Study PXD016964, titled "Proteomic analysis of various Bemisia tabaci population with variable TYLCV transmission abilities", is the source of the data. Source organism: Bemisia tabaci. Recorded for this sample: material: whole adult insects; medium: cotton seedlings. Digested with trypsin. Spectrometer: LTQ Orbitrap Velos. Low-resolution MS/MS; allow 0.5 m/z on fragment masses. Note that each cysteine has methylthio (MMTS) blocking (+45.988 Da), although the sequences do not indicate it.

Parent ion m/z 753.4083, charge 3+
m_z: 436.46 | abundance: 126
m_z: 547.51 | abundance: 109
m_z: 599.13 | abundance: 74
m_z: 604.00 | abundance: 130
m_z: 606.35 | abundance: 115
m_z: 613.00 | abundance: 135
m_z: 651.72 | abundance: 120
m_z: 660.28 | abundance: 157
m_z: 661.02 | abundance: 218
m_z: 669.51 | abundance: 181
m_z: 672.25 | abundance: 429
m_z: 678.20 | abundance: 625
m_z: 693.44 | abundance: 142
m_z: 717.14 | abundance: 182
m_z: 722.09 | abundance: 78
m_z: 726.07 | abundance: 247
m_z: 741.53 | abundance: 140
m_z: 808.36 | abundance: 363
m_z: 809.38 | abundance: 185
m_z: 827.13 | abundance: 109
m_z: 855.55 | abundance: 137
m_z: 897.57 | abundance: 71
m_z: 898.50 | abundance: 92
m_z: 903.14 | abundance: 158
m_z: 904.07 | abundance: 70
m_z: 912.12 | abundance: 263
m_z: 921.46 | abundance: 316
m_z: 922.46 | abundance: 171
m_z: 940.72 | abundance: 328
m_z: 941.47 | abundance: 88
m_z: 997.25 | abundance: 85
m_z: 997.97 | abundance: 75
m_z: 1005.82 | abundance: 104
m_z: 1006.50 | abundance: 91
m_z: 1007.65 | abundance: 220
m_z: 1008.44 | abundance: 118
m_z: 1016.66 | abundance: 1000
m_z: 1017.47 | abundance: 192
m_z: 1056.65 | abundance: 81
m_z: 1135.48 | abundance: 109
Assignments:
- y4, 436.46
- y6 +GI, 606.35
- y7 +S, 693.44
- y8 +D, 808.36
- y9 +I, 921.46
- y11 +TL, 1135.48
- y19 2+, 1016.66
- y19 3+, 678.20
- b11 2+, 613.00
- b12 2+ +L, 669.51
- b13 2+ +I, 726.07
- b15 2+ +DS, 827.13
- b16 2+ +G, 855.55
- b17 2+ +I, 912.12
- b18 2+ +G, 940.72
- b19 2+ +M, 1006.50
- b20 2+ +T, 1056.65
- y19-H2O 2+, 1007.65
- b11-H2O 2+, 604.00
- b13-H2O 2+, 717.14
- b19-H2O 2+, 997.25
- y8 13C, 809.38
- y9 13C, 922.46
Top candidate: IIPNKNDNTLTLIDSGIGMTK (secure)
Calculated mass: 2257.1988 Da